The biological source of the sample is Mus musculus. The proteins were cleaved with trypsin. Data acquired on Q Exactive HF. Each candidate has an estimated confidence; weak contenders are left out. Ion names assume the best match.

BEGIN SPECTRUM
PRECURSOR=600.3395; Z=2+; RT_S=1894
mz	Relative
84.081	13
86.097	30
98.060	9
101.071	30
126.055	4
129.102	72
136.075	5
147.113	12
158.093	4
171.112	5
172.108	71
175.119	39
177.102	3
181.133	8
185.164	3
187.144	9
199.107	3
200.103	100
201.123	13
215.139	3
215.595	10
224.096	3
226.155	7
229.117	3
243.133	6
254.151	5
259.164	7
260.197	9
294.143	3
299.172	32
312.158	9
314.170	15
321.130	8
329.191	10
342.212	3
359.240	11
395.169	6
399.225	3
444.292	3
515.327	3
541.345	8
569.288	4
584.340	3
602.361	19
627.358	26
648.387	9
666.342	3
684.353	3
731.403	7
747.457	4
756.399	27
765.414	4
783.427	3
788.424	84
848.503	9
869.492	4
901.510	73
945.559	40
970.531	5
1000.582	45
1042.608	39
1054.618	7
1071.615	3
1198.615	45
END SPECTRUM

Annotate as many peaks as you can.
y1 +R: 175.119
y4 +GLV: 444.292
y5 +A: 515.327
y6 +S: 602.361
y7 +E: 731.403
y8 +G: 788.424
y9 +L: 901.510
y10 +V: 1000.582
y11 +A: 1071.615
b2 +[+57.0215]-AA: 200.103
b3 +V: 299.172
y1-NH3: 158.093
a1: 101.071
a2: 172.108
int AV: 171.112
int VLGE: 399.225
L/I immonium: 86.097

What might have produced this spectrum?
* [+57.0215]-AAVLGESAGLVR - 0.85